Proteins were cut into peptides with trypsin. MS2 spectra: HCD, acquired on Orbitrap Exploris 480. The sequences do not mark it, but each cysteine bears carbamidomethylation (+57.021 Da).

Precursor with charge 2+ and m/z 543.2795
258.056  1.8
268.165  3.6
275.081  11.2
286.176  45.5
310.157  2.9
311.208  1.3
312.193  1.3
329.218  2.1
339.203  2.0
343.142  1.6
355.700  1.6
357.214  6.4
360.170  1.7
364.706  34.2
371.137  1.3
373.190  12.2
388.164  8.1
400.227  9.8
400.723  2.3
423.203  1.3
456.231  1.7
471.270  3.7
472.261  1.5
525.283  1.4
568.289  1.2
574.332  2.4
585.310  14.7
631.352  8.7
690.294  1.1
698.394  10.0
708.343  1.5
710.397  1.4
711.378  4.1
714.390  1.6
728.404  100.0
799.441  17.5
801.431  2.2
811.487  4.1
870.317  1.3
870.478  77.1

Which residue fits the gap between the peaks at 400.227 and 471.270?
The step is 71.043; alanine (A) has residue mass 71.037 and matches it.

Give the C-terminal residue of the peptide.
Arginine (R).

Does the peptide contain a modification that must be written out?
Modifications to report: none.

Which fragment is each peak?
400.227: y4
471.270: y5 +A
585.310: y6 +N
698.394: y7 +I
275.081: b2 +CN
388.164: b3 +L
568.289: y6-NH3
258.056: b2-NH3
371.137: b3-NH3
360.170: a3

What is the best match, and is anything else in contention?
CNLINAPAGR 0.99
Likely interfering peptide: TIAAPGSQLAR, 2+, precursor 542.81. Ions: b3 286.176, b4 357.214, y5 574.332, y6 631.352, y7 728.404, y8 799.441, y9 870.478